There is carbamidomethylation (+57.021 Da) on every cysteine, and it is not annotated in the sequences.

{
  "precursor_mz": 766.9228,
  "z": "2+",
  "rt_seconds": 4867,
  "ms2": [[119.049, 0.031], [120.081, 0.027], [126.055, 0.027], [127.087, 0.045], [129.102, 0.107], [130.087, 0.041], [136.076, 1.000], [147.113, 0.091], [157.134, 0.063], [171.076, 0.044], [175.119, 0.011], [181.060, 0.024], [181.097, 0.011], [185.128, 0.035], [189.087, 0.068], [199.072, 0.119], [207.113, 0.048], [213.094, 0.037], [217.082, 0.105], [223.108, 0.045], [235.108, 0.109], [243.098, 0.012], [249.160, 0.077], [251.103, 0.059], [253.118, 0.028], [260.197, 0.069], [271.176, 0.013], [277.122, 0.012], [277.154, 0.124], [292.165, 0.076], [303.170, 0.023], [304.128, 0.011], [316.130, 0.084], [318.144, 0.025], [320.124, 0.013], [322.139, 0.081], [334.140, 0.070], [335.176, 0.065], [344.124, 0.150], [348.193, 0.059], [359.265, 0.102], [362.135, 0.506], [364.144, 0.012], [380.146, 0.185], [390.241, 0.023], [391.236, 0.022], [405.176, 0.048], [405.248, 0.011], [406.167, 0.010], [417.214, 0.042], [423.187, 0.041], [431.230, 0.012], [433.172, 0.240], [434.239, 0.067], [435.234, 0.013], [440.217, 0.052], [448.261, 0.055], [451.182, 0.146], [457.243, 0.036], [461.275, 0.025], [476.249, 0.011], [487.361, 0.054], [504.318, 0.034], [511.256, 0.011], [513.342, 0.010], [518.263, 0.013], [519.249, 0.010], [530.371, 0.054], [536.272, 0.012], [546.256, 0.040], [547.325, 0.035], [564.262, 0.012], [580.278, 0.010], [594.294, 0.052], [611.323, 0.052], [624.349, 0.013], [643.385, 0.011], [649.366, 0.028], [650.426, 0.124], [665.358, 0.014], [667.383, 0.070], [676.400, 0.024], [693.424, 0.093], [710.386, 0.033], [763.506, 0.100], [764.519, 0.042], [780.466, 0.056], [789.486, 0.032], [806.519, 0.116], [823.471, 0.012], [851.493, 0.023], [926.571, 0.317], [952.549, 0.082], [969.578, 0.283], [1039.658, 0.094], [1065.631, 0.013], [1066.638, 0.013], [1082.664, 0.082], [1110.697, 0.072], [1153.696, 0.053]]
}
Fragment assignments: y(1) +K 147.11, y(2) +L 260.20, y(3) +V 359.27, y(4) +K(carb) 530.37, y(5) +Y 693.42, y(6) +I 806.52, y(7) +Y 969.58, y(8) +I 1082.66, y(9) +A 1153.70, b(2) +ES 217.08, b(3) +Y 380.15, b(4) +A 451.18, b(5) +I 564.26, y(1)-H2O 129.10, y(1)-NH3 130.09, y(4)-NH3 513.34, y(5)-NH3 676.40, y(6)-NH3 789.49, y(7)-NH3 952.55, y(8)-NH3 1065.63, b(2)-H2O 199.07, b(3)-H2O 362.14, b(4)-H2O 433.17, b(5)-H2O 546.26, a(2) 189.09, a(4) 423.19, a(5) 536.27, int(AI-CO) 157.13, int(AI) 185.13, int(YA-CO) 207.11, int(SY-CO) 223.11, int(YA) 235.11, int(IY-CO) 249.16, int(SY) 251.10, int(K(carb)V) 271.18, int(IY) 277.15, int(SYA-H2O) 304.13, int(SYA) 322.14, int(YAI) 348.19, int(IYI) 390.24, int(YK(carb)V) 434.24, int(YIY) 440.22, int(AIYI) 461.28, int(YAIY) 511.26, int(IYK(carb)V) 547.33, int(YIYK(carb)) 611.32, immonium Y 136.08, y(8)-NH3 iso1 1066.64
Putative peptide: ESYAIYIYK(carb)VLK [90%]
PTMs: carbamylation on K9 | Calculated monoisotopic mass: 1531.8286 Da | Backbone bonds with an ion: 10 of 11 | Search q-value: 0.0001 | Observed mass: 1531.831 Da

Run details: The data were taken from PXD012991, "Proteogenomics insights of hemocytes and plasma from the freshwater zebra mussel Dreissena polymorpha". Sample from Dreissena polymorpha. Protease for the digest: trypsin. These spectra were measured on Q Exactive.